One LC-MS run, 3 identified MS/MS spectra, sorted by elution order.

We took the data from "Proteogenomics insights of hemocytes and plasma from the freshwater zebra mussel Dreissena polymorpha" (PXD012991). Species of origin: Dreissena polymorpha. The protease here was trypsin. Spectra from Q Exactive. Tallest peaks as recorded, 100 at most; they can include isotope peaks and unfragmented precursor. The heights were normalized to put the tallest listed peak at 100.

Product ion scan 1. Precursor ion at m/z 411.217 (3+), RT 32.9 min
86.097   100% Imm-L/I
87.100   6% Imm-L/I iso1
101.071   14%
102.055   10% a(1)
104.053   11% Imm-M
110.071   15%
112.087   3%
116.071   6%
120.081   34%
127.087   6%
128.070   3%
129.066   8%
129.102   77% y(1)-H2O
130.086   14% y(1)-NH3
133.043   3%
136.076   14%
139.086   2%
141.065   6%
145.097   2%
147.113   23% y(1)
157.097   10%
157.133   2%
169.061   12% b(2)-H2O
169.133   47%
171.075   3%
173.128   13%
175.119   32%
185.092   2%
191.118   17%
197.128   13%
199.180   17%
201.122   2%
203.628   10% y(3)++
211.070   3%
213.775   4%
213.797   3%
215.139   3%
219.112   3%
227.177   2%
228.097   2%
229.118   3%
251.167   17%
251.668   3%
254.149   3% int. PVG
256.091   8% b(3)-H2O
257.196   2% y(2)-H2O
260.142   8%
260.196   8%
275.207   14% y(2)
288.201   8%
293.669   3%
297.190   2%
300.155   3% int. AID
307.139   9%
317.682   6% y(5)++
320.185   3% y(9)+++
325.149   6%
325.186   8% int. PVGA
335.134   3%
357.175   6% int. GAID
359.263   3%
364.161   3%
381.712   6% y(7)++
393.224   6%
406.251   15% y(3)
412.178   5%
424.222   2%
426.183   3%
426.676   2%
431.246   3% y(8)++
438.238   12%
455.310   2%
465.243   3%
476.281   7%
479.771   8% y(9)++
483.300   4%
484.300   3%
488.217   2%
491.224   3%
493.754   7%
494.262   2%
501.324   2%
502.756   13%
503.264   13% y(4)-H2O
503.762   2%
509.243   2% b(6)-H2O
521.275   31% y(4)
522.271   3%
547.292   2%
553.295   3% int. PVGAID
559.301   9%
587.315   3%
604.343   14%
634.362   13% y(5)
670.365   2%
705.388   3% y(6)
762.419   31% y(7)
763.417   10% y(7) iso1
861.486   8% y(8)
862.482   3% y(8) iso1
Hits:
  EGSPVGAIDMKK (confidence 99%)
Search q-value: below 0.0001

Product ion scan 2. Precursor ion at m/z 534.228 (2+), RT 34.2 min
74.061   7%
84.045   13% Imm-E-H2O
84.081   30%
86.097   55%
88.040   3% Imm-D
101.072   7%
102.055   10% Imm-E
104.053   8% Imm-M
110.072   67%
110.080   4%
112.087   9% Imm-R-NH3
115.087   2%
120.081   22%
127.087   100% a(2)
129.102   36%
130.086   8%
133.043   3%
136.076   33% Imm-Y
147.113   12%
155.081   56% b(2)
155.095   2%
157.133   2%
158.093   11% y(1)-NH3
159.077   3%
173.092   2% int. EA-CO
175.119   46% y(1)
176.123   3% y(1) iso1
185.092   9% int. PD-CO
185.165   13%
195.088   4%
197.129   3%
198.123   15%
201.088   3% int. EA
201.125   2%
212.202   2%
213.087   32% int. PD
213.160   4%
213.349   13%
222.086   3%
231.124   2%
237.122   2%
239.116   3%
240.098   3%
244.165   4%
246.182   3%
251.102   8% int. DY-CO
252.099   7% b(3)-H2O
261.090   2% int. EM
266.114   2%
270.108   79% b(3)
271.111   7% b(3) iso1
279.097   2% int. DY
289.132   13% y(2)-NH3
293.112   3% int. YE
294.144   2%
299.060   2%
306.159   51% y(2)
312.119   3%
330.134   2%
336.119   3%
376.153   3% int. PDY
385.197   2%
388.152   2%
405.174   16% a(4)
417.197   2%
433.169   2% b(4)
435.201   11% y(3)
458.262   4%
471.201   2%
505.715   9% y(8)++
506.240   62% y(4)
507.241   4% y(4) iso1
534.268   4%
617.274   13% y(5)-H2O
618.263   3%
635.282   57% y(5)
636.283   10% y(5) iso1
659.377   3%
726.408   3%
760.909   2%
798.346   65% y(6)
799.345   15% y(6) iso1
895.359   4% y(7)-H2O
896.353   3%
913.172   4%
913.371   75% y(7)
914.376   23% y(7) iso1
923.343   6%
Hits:
  GPDYEAEMR (confidence 99%)
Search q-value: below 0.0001; Protein's organism: Dreissena polymorpha

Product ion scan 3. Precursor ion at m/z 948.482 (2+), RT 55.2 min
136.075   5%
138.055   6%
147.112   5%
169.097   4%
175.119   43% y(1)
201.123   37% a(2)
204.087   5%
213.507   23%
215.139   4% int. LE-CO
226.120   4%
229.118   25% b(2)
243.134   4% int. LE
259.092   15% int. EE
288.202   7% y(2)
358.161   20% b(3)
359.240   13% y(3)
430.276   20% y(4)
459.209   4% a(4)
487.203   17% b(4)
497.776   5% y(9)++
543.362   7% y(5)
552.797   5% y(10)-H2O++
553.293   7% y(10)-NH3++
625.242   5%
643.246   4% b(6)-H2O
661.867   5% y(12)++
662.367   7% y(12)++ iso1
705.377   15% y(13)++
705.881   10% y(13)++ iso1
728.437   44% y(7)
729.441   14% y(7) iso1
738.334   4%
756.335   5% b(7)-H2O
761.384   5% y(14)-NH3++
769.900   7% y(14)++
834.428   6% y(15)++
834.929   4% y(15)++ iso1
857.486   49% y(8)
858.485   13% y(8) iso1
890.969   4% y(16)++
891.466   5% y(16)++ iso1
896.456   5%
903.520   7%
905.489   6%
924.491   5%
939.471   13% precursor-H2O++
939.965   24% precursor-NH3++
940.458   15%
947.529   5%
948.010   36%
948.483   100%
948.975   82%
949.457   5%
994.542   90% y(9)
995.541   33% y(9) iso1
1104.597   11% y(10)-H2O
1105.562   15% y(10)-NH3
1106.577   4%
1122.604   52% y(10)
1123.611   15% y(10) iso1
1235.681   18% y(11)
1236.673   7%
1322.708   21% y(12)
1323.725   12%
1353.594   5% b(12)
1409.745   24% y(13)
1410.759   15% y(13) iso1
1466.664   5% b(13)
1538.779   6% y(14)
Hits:
  DLEESSLQHEGQIAALR (confidence 90%)
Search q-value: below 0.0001